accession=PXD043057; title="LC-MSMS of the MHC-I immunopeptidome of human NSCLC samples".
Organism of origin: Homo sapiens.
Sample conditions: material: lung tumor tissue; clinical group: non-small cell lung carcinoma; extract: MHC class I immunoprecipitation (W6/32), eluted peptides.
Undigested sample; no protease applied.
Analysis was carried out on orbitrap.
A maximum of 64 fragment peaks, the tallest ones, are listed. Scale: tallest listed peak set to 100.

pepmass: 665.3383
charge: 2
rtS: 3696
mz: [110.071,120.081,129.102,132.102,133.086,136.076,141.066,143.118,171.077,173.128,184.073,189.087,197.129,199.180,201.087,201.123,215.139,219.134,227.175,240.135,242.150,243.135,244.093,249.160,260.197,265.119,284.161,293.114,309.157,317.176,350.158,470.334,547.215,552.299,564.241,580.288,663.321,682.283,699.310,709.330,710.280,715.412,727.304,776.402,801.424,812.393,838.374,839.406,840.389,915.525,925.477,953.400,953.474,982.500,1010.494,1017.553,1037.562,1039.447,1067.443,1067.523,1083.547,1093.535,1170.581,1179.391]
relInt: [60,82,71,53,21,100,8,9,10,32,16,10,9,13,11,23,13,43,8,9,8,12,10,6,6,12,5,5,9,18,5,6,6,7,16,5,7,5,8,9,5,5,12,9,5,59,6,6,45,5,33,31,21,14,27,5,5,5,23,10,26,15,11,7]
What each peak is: 132.102: y1; 219.134: y2; 1037.562: y9; 293.114: b2; 564.241: b4; 727.304: b5; 840.389: b6; 953.474: b7; 1010.494: b8; 201.123: y2-H2O; 547.215: b4-NH3; 710.280: b5-NH3; 1093.535: b9-H2O; 265.119: a2; 699.310: a5; 812.393: a6; 925.477: a7; 982.500: a8; 136.076: immonium Y
Peptide: YEDRYLLGTSL
How sure: very high
Elemental formula: C60H92N14O20
Mass error: +0.6 ppm
Intensity explained: 44%
Cleavages seen: 8 of 10
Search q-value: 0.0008
Protein match: Argininosuccinate synthase (ASS1, P00966)
Position in protein: 83-93
Species: Homo sapiens
Measured neutral mass: 1328.662 Da
Residues the ladder does not order: Y1-E2, D3-R4